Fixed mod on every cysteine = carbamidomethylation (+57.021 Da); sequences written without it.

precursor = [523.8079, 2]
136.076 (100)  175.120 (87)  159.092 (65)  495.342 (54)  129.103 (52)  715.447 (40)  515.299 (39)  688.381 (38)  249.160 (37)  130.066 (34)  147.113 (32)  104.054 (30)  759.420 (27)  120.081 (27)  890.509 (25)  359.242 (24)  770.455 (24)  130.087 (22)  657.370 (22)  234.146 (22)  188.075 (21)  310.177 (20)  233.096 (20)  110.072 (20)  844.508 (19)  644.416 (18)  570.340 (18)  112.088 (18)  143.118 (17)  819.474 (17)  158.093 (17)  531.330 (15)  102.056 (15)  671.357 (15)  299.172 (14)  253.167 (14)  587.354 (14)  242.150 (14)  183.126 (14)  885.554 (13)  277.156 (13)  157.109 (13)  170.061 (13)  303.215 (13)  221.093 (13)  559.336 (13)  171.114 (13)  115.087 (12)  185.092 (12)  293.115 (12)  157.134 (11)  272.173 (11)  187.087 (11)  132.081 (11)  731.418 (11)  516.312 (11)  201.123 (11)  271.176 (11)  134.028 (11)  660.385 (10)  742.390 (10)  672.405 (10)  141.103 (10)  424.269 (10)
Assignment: YLISPALNR
Estimated probability: 75%
Neutral mass: 1045.601 Da
Ion assignments: [(112.088, "imm(R-NH3)"), (136.076, "imm(Y)"), (157.109, "y1-H2O"), (158.093, "y1-NH3"), (175.120, "y1"), (249.160, "a2"), (277.156, "b2"), (299.172, "internal ALN"), (570.340, "y5"), (657.370, "y6"), (770.455, "y7")]

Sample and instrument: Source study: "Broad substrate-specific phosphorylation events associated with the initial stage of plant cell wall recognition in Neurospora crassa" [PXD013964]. Organism(s): Neurospora crassa. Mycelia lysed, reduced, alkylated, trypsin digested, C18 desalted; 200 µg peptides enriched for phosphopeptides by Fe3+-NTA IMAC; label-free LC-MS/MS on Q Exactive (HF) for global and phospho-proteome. Sample details: strain: FGSC 2489; genotype: wild type; medium: Vogel's salts, pre-grown on 2% sucrose; treatment: cellobiose; dose: 0.5%; time: 2 minute. The proteins underwent trypsin digestion.